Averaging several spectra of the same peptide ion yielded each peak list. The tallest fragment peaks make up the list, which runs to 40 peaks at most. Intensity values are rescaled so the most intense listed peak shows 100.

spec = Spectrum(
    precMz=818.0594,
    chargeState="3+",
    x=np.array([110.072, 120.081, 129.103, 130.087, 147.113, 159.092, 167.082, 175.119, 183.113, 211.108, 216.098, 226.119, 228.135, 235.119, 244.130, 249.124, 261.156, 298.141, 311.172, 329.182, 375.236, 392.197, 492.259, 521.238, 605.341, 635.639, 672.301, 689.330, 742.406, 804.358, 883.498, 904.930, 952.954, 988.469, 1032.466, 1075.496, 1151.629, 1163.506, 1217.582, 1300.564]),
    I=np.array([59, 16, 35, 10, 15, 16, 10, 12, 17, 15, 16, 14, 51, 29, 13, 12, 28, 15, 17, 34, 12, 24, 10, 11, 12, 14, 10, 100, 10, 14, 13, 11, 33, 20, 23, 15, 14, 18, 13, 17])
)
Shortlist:
1. LN[Deamidated]TFAPHASVIHMDIDPAEMNK | 99%
PTMs: deamidation on N2
Calculated monoisotopic mass: 2451.1563 Da
Explained intensity: 65%
Cleavages seen: 11 of 21
Stretches of unproven order: L1-F4, P6-I11, D14-I15, P17-A18
Fragment ions:
y1	147.113
y2	261.156
y3	392.197
y4	521.238
y6	689.330
y7	804.358
y9	1032.466
y10	1163.506
y11	1300.564
y17 2+	952.954
y18 2+	988.469
y1-H2O	129.103
y1-NH3	130.087
y2-NH3	244.130
y6-NH3	672.301
b2-H2O	211.108
internal-PH	235.119
internal-TF	249.124
internal-PAE	298.141
internal-PHASV	492.259
internal-PHASVI	605.341
immonium H	110.072
immonium F	120.081

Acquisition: The sample material stems from Escherichia coli. Fragmentation was carried out by HCD.